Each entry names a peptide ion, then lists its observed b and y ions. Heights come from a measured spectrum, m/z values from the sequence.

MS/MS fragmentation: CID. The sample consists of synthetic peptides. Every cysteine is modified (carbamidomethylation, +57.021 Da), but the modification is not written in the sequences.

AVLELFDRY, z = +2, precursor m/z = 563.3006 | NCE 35
```text
(171.113 9) b2
(182.081 15) y1
(284.197 18) b3
(300.642 2) y4²⁺
(338.182 11) y2
(413.239 29) b4
(453.209 35) y3
(472.764 53) b8²⁺
(478.248 79) y7²⁺
(526.324 65) b5
(527.782 15) y8²⁺
(600.278 100) y4
(673.392 20) b6
(713.362 57) y5
(788.419 7) b7
(842.404 41) y6
(944.520 58) b8
(955.488 45) y7
```

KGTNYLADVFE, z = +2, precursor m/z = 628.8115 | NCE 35
```text
(295.129 48) y2
(394.197 3) y3
(401.214 1) b4
(432.217 2) b8²⁺
(481.751 17) b9²⁺
(509.224 7) y4
(555.285 27) b10²⁺
(564.278 12) b5
(580.261 9) y5
(677.362 10) b6
(693.345 6) y6
(748.399 15) b7
(856.409 2) y7
(863.426 15) b8
(962.494 100) b9
(1109.563 34) b10
(1128.521 1) y10
```

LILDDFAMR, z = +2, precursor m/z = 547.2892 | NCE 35
```text
(227.175 21) b2
(306.159 2) y2
(340.259 5) b3
(377.197 3) y3
(434.205 11) y7²⁺
(455.286 5) b4
(490.747 5) y8²⁺
(524.265 7) y4
(570.313 2) b5
(639.292 8) y5
(717.382 2) b6
(754.319 22) y6
(788.419 1) b7
(867.403 100) y7
(919.459 1) b8
(980.487 2) y8
```

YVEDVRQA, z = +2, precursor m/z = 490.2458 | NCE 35
```text
(218.114 1) y2
(263.139 29) b2
(359.180 2) y6²⁺
(374.215 11) y3
(381.693 3) b6²⁺
(392.182 7) b3
(408.714 2) y7²⁺
(445.722 24) b7²⁺
(473.283 13) y4
(507.209 4) b4
(588.310 19) y5
(606.277 6) b5
(717.353 100) y6
(762.378 5) b6
(816.421 3) y7
```

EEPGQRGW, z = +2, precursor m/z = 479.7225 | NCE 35
```text
(205.097 7) y1
(259.092 5) b2
(262.119 2) y2
(350.680 100) y6²⁺
(377.678 1) b7²⁺
(413.167 1) b4
(418.220 6) y3
(546.278 2) y4
(603.300 2) y5
(700.353 15) y6
(754.348 1) b7
```

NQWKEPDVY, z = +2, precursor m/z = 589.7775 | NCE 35
```text
(182.081 8) y1
(243.109 21) b2
(281.150 6) y2
(429.188 15) b3
(449.706 8) b7²⁺
(468.727 3) y7²⁺
(493.229 17) y4
(499.241 100) b8²⁺
(532.756 6) y8²⁺
(557.283 10) b4
(622.272 6) y5
(686.326 18) b5
(750.367 19) y6
(898.405 12) b7
(936.446 60) y7
(997.474 28) b8
```

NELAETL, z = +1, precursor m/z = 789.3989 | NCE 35
```text
(244.093 7) b2
(357.177 33) b3
(362.192 2) y3
(428.214 26) b4
(433.229 3) y4
(546.313 13) y5
(557.257 64) b5
(658.304 100) b6
(675.356 1) y6
```

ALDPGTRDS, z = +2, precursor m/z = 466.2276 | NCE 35
```text
(185.128 26) b2
(268.127 8) y5²⁺
(300.155 58) b3
(316.654 28) y6²⁺
(356.193 2) b7²⁺
(374.167 45) y7²⁺
(377.178 2) y3
(397.208 3) b4
(413.706 9) b8²⁺
(430.709 9) y8²⁺
(454.230 5) b5
(535.247 3) y5
(555.277 3) b6
(632.300 100) y6
(711.378 2) b7
(747.327 48) y7
```

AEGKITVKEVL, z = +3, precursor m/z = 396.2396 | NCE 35
```text
(132.102 5) y1
(201.087 16) b2
(294.192 1) y5²⁺
(300.671 2) b6²⁺
(344.716 1) y6²⁺
(386.203 2) b4
(478.774 1) b9²⁺
(488.308 5) y4
(493.816 100) y9²⁺
(499.287 2) b5
(528.308 25) b10²⁺
(558.337 15) y10²⁺
(587.376 4) y5
(600.335 1) b6
(699.404 1) b7
```

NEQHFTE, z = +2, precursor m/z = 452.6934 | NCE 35
```text
(148.060 42) y1
(244.093 26) b2
(249.108 22) y2
(255.109 3) b4²⁺
(267.121 2) y4²⁺
(328.643 5) b5²⁺
(331.151 4) y5²⁺
(372.151 20) b3
(379.167 34) b6²⁺
(396.177 34) y3
(509.210 7) b4
(533.235 12) y4
(656.279 26) b5
(661.294 65) y5
(757.326 100) b6
```

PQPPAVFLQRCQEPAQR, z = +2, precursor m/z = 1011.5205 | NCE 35
```text
(303.178 1) y2
(471.267 55) y4
(586.783 2) y9²⁺
(590.330 2) b6
(600.310 5) y5
(643.325 1) y10²⁺
(711.869 1) b12²⁺
(716.859 1) y11²⁺
(728.369 5) y6
(737.398 2) b7
(766.394 3) y12²⁺
(776.390 1) b13²⁺
(801.912 1) y13²⁺
(850.482 2) b8
(860.435 8) b15²⁺
(888.399 14) y7
(898.965 100) y15²⁺
(924.465 3) b16²⁺
(962.994 7) y16²⁺
(978.541 6) b9
(1044.500 2) y8
(1134.642 5) b10
(1172.559 1) y9
(1285.643 1) y10
(1294.672 2) b11
(1422.731 6) b12
(1432.711 2) y11
(1551.774 91) b13
(1699.870 1) y14
(1719.864 4) b15
(1796.922 3) y15
(1847.922 17) b16
```

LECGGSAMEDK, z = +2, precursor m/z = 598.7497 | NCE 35
```text
(243.134 22) b2
(262.140 8) y2
(369.160 2) y7²⁺
(391.182 7) y3
(403.165 17) b3
(460.186 3) b4
(477.686 65) y9²⁺
(517.208 2) b5
(522.223 8) y4
(542.208 7) y10²⁺
(593.260 4) y5
(675.277 3) b7
(680.292 5) y6
(737.313 12) y7
(794.335 39) y8
(806.317 4) b8
(935.360 6) b9
(954.366 100) y9
(1050.387 6) b10
(1083.408 2) y10
```

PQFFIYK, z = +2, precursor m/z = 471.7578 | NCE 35
```text
(147.113 7) y1
(226.119 38) b2
(310.176 21) y2
(373.187 11) b3
(423.260 8) y3
(520.255 10) b4
(570.329 15) y4
(633.340 15) b5
(717.397 100) y5
(796.403 11) b6
(845.456 28) y6
```